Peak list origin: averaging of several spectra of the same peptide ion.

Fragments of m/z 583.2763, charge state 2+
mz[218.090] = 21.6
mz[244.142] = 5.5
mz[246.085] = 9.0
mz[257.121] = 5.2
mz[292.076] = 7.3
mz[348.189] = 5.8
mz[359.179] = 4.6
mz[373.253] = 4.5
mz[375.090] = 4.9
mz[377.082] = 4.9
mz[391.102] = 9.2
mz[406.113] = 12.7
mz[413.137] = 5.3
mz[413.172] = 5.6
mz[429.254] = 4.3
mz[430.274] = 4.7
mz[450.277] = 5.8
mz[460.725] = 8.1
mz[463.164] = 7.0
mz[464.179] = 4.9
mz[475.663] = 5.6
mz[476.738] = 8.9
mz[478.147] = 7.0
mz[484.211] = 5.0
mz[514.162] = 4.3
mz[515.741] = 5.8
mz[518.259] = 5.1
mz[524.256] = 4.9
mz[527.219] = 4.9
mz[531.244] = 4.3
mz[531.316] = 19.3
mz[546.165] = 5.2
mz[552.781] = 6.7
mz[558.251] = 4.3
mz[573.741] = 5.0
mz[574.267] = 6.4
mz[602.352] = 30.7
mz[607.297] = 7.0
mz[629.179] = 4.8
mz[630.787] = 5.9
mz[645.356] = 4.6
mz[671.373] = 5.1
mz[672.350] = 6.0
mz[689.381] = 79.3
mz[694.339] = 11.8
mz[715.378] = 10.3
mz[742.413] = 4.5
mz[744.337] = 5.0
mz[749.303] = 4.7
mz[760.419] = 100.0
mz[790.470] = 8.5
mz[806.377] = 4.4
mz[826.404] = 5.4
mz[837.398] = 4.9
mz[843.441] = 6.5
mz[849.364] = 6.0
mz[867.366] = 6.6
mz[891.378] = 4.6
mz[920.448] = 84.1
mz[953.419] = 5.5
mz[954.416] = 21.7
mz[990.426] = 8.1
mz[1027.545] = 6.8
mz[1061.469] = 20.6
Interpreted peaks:
218.090 a2
246.085 b2
292.076 int(MC[Carbamidomethyl])
373.253 y3
406.113 b3
430.274 y4
460.725 y9(2+)
531.316 y5
546.165 b5-18
574.267 p-18(2+)
602.352 y6
671.373 y7-18
672.350 y7-17
689.381 y7
742.413 y8-18
760.419 y8
920.448 y9
Ranking:
  NMC[Carbamidomethyl]ASATGVVR, 99%
Chemical formula: C45H80N16O16S2 | Monoisotopic mass: 1164.5380 Da | Order taken from the database: N1-M2, V9-R11

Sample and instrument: Material from Zea mays was analysed. The peptide ions were fragmented by CID.